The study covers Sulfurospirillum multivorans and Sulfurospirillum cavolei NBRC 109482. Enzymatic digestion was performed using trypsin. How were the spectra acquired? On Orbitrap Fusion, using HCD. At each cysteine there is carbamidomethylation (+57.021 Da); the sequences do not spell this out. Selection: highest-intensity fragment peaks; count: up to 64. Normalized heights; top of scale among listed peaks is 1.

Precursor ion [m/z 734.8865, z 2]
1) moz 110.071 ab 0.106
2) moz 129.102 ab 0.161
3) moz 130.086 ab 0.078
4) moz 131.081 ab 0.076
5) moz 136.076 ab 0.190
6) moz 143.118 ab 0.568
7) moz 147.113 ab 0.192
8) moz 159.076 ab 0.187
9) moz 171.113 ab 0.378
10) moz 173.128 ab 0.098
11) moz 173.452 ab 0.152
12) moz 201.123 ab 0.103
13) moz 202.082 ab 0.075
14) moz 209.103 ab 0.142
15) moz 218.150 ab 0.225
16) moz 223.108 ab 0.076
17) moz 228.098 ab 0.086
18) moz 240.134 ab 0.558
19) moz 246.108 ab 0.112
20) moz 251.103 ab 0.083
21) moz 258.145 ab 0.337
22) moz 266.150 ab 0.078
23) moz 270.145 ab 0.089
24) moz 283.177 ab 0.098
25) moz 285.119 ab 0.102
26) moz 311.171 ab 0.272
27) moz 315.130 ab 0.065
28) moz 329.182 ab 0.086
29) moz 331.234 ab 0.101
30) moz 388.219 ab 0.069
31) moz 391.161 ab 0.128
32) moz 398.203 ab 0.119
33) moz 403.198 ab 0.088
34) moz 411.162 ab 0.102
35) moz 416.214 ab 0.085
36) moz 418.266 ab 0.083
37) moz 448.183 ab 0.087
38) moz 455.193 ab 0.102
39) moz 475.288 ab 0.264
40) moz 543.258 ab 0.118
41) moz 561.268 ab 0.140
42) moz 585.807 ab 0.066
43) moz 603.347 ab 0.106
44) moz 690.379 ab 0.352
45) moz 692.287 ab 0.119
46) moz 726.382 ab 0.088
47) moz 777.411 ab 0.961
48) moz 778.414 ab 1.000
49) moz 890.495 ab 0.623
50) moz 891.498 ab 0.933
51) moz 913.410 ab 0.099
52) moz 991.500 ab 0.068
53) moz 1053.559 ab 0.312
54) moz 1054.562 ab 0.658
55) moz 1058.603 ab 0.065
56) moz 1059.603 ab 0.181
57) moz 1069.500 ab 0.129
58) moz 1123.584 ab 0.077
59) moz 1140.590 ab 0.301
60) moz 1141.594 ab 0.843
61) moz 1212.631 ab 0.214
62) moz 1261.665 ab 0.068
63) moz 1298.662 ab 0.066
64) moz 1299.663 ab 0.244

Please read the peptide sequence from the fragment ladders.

Precursor m/z = 734.8865, charge = 2+, neutral mass = 1467.758 Da.

For the y series, read from the C-terminus and start from water plus a proton (19.018):
y1 147.113: +128.095 = K
y2 218.150: +71.037 = A
y3 331.234: +113.084 = L/I
y4 418.266: +87.032 = S
y5 475.288: +57.022 = G
y6 603.347: +128.059 = Q
y7 690.379: +87.032 = S
y8 777.411: +87.032 = S
y9 890.495: +113.084 = L/I
y10 1053.559: +163.064 = Y
y11 1140.590: +87.031 = S
y13 1298.662: +158.072 = a gap (could be A + S, or G + T, in either order)
Subtract the last y ion from the whole peptide (MH+): 170.10 = a gap (could be A + V, or G + L/I, in either order)

Start at 1.007 (a proton) and follow the b series from the N-terminus:
b2 171.113: +170.106 = a gap (could be A + V, or G + L/I, in either order)
b3 258.145: +87.032 = S
b4 329.182: +71.037 = A
b5 416.214: +87.032 = S

These singly charged ions give only part of the sequence: <170.106>SASYLSSQGSLAK. L is written for L/I.

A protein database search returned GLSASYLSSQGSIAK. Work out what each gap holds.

170.106: GL, 170.106 by calculation
Calculated mass 1467.757 Da; observed 1467.758 Da.

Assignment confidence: confident
Ion assignments:
- 129.102: y1-H2O
- 130.086: y1-NH3
- 131.081: int(SA-CO)
- 136.076: imm(Y)
- 143.118: a2
- 147.113: y1
- 159.076: int(SA)
- 171.113: b2
- 201.123: y2-NH3
- 218.150: y2
- 223.108: int(SY-CO)
- 228.098: int(SAS-H2O)
- 240.134: b3-H2O
- 246.108: int(SAS)
- 251.103: int(SY)
- 258.145: b3
- 311.171: b4-H2O
- 329.182: b4
- 331.234: y3
- 388.219: a5
- 398.203: b5-H2O
- 416.214: b5
- 418.266: y4
- 475.288: y5
- 561.268: b6-H2O
- 603.347: y6
- 690.379: y7
- 777.411: y8
- 890.495: y9
- 1053.559: y10
- 1140.590: y11
- 1298.662: y13